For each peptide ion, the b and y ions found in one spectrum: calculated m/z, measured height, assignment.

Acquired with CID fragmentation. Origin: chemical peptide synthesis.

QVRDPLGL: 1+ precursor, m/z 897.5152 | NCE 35
#1 (384.235 150) "b3"
#2 (399.260 70) "y4"
#3 (499.262 999) "b4"
#4 (514.287 30) "y5"
#5 (670.388 100) "y6"
#6 (709.399 40) "b6"
#7 (766.421 270) "b7"
#8 (769.457 30) "y7"

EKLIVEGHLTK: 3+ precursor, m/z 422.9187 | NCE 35
#1 (129.576 111) "b2²⁺"
#2 (278.166 777) "y5²⁺"
#3 (342.687 222) "y6²⁺"
#4 (392.222 777) "y7²⁺"
#5 (448.764 444) "y8²⁺"
#6 (505.306 999) "y9²⁺"
#7 (555.325 333) "y5"
#8 (560.822 222) "b10²⁺"
#9 (684.367 333) "y6"
#10 (783.436 222) "y7"

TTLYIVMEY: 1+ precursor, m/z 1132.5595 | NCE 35
#1 (442.164 10) "y3"
#2 (479.250 30) "b4"
#3 (541.233 30) "y4"
#4 (592.334 100) "b5"
#5 (654.317 50) "y5"
#6 (691.403 340) "b6"
#7 (817.380 50) "y6"
#8 (822.443 230) "b7"
#9 (930.464 30) "y7"
#10 (951.486 999) "b8"

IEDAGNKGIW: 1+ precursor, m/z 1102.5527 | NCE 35
#1 (358.161 20) "b3"
#2 (486.219 30) "b5"
#3 (503.298 80) "y4"
#4 (600.262 50) "b6"
#5 (617.341 30) "y5"
#6 (674.362 60) "y6"
#7 (728.357 160) "b7"
#8 (745.399 220) "y7"
#9 (785.379 220) "b8"
#10 (860.426 140) "y8"
#11 (898.463 999) "b9"
#12 (989.469 10) "y9"